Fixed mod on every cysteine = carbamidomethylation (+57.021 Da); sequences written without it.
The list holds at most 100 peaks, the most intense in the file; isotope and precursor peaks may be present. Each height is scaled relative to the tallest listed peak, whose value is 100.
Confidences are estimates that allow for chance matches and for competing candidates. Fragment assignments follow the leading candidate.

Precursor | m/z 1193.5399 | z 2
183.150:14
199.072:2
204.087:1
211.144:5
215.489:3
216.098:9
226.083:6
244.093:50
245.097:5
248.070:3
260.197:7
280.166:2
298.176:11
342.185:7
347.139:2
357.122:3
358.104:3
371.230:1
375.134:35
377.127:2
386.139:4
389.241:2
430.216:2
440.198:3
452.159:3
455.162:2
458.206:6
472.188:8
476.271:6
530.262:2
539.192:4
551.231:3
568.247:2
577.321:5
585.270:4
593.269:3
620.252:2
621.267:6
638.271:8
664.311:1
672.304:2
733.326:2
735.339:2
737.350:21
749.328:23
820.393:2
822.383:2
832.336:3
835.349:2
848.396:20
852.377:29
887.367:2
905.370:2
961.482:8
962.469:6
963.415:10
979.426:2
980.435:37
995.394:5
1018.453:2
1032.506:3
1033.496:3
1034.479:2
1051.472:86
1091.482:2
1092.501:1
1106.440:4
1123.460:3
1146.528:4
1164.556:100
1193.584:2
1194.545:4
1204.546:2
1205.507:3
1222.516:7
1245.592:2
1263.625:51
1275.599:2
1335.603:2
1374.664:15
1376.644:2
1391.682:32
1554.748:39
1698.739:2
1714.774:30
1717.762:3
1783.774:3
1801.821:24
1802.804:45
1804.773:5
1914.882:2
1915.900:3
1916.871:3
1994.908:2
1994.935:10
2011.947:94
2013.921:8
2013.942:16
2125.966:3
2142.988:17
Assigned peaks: [(260.20, "y2"), (389.24, "y3"), (476.27, "y4"), (577.32, "y5"), (737.35, "y6"), (852.38, "y7"), (980.44, "y8"), (1051.47, "y9"), (1164.56, "y10"), (1263.63, "y11"), (1391.68, "y12"), (1554.75, "y13"), (1714.77, "y14"), (1801.82, "y15"), (1914.88, "y16"), (2011.95, "y17"), (2142.99, "y18"), (244.09, "b2"), (375.13, "b3"), (472.19, "b4"), (585.27, "b5"), (672.30, "b6"), (832.34, "b7"), (995.39, "b8"), (1123.46, "b9"), (1222.52, "b10"), (1335.60, "b11"), (371.23, "y3-18"), (835.35, "y7-17"), (963.42, "y8-17"), (1374.66, "y12-17"), (1994.91, "y17-17"), (2125.97, "y18-17"), (226.08, "b2-18"), (357.12, "b3-18"), (358.10, "b3-17"), (455.16, "b4-17"), (568.25, "b5-17"), (1205.51, "b10-17"), (216.10, "a2"), (347.14, "a3"), (183.15, "int. PI-28"), (211.14, "int. PI"), (248.07, "int. SC"), (280.17, "int. PIS-18"), (298.18, "int. PIS"), (342.19, "int. MPI"), (452.16, "int. CYQ"), (458.21, "int. PISC"), (539.19, "int. SCYQ"), (551.23, "int. CYQV"), (621.27, "int. PISCY"), (749.33, "int. PISCYQ"), (245.10, "b2 isotope"), (1915.90, "y16 isotope")]
Top hit: NEMPISCYQVLAQDCTSELK - 99%
Mass error: +0.1 ppm
Bonds covered: 17 of 19
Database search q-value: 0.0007
Protein: Vitellogenin 2 (vtg2, Q1MTC4)
Organism: Danio rerio
Precursor neutral mass: 2385.065 Da

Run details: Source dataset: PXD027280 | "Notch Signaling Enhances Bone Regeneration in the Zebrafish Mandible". Taxonomy: Danio rerio. The sample: material: regenerating mandible tissue. The protease used was trypsin. Recorded on Q Exactive HF. The software merged each recognised isotope cluster into one peak at charge 1.